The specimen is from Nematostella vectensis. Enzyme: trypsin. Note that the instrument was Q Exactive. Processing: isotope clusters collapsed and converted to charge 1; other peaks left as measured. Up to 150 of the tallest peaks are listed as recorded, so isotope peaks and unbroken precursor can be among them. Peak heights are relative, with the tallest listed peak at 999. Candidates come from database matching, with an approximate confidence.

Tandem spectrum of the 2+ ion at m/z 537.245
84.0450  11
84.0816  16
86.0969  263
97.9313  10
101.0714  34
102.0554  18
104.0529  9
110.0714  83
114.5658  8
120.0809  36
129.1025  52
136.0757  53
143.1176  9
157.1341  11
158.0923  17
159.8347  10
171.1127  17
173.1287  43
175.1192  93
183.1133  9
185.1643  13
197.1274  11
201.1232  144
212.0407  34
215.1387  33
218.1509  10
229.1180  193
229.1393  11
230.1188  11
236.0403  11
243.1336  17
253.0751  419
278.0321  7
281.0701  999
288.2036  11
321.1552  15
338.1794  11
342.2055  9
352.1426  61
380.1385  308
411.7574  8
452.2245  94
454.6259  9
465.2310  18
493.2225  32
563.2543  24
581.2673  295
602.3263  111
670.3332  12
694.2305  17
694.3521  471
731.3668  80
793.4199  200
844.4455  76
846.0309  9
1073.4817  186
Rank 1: C[Pyro-carbamidomethyl]HVIENYR
Confidence in the match: 0.75
Next best: n/a
Explained peaks:
E-H2O immonium: 84.0450
L/I immonium: 86.0969
E immonium: 102.0554
H immonium: 110.0714
Y immonium: 136.0757
y(1)-NH3: 158.0923
y(1): 175.1192
int. IE-CO: 215.1387
int. IE: 243.1336
a(2): 253.0751
b(2): 281.0701
y(2)-NH3: 321.1552
y(2): 338.1794
a(3): 352.1426
b(3): 380.1385
y(3): 452.2245
a(4): 465.2310
b(4): 493.2225
y(4)-H2O: 563.2543
y(4): 581.2673
y(5): 694.3521
y(6): 793.4199
prec: 1073.4817